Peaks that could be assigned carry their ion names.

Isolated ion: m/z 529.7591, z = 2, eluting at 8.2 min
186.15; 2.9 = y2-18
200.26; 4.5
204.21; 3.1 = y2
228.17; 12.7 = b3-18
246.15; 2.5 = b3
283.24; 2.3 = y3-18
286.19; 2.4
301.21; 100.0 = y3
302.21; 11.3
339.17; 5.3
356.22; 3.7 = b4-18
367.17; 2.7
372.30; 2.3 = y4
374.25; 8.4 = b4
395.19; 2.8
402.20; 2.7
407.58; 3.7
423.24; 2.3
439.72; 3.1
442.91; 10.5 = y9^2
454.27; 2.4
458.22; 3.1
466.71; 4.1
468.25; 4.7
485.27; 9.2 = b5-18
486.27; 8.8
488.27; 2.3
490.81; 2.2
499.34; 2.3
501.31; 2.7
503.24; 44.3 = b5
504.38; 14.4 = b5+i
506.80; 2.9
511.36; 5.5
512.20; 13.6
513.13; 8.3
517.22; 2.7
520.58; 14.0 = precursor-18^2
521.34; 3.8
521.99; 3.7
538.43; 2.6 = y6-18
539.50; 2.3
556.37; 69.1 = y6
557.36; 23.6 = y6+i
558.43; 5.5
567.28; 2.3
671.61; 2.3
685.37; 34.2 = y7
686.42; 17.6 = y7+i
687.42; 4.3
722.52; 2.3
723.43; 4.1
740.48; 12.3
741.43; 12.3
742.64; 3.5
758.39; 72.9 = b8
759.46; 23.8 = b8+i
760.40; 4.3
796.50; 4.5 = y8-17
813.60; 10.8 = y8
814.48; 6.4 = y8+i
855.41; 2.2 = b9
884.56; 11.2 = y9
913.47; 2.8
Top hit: SSAQEPSAPGK (99%)
Elemental formula: C43H71N13O18; Error: -0.3 ppm; Matched intensity: 75%; Bonds covered: 7 of 10; Residues the ladder does not order: P6-S7, G10-K11

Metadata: Digestion enzyme: trypsin. Note that the instrument was LTQ Orbitrap Elite. Fragments were measured at unit resolution, so match them within 0.5 m/z.